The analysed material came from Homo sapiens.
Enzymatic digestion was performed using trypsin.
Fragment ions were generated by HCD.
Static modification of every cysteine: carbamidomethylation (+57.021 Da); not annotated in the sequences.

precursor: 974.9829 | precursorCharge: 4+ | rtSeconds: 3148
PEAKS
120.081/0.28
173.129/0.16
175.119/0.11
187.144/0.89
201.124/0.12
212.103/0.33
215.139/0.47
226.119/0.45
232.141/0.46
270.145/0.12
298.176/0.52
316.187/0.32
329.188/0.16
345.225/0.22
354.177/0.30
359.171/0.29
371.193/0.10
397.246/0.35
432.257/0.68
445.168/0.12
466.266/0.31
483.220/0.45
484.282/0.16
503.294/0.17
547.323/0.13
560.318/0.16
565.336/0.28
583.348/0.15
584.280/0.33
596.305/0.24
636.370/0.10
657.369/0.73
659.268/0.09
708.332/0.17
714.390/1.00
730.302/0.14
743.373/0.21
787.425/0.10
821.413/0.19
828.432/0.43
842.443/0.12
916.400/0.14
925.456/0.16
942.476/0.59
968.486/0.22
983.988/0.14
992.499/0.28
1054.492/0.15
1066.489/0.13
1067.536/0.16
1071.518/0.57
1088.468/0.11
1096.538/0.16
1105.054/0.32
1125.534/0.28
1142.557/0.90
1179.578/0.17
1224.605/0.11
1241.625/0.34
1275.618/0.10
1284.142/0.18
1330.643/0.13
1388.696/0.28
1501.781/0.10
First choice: TITVSVADVNDNTPNFPQPQQELFVAENNGPGASLGR
Probability: 0.99
Mods: none | Mass error: +1.2 ppm | Protein match: Protocadherin alpha-C1 (PCDHAC1, Q9H158) | Location: 430-466 | Precursor neutral mass: 3895.902 Da
Fragment assignments: 120.081 Imm-F, 173.129 TV-CO internal, 175.119 y1, 187.144 a2, 201.124 TV internal, 212.103 PN internal, 215.139 b2, 226.119 PQ internal, 232.141 y2, 298.176 b3-H2O, 316.187 b3, 329.188 y7++, 345.225 y3, 354.177 QPQ internal, 359.171 PNF internal, 371.193 QEL internal, 397.246 b4-H2O, 432.257 y4, 445.168 NDNT internal, 483.220 PQQE internal, 484.282 b5-H2O, 503.294 y5, 560.318 y6, 583.348 b6-H2O, 584.280 PNFPQ internal, 596.305 PQQEL internal, 657.369 y7, 708.332 PQPQQE internal, 714.390 y8, 743.373 PQQELF internal, 787.425 b8, 828.432 y9, 925.456 y10-NH3, 942.476 y10, 983.988 y19-NH3++, 992.499 y19++, 1054.492 y11-NH3, 1071.518 y11, 1096.538 y21-NH3++, 1105.054 y21++, 1125.534 y12-NH3, 1142.557 y12, 1224.605 y13-NH3, 1241.625 y13, 1275.618 y24-NH3++, 1284.142 y24++, 1330.643 b13, 1388.696 y14, 1501.781 y15